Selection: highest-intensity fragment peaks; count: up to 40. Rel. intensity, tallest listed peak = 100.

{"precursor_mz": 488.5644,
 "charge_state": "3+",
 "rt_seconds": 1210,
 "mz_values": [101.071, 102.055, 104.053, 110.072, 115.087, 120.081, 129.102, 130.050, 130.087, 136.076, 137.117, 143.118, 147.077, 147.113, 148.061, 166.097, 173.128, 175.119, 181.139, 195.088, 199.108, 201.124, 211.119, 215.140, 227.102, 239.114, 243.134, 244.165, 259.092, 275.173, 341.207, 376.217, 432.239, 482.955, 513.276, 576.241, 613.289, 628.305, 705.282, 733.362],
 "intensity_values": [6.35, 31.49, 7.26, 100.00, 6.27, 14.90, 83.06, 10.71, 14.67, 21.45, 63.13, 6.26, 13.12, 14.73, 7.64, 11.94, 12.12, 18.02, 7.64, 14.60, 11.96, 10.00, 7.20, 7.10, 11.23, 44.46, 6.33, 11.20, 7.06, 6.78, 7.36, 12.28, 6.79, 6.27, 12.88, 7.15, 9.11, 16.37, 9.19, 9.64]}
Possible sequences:
- HTPEEEIDHTGAK 99%
Mods: none | Precursor error: +1.7 ppm | Share of listed intensity explained: 55% | Protein: Heat shock 70 kDa protein 4L (HSPA4L, O95757) | Neutral mass: 1462.671 Da
Ions assigned: imm. E (102.055); imm. H (110.072); y1-H2O (129.102); y1-NH3 (130.087); y1 (147.113); y2-NH3 (201.124); a2 (211.119); b2 (239.114); y3 (275.173); y4 (376.217); y5 (513.276); b5-H2O (576.241); y11 2+ (613.289); y6 (628.305); b6-H2O (705.282)

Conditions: The sample analysed here came from Homo sapiens. Conditions of this sample: material: cell lysate; method: SILAC, Q Exactive; silac pair: MCF-10A vs MCF-7. Fragment ions were generated by HCD.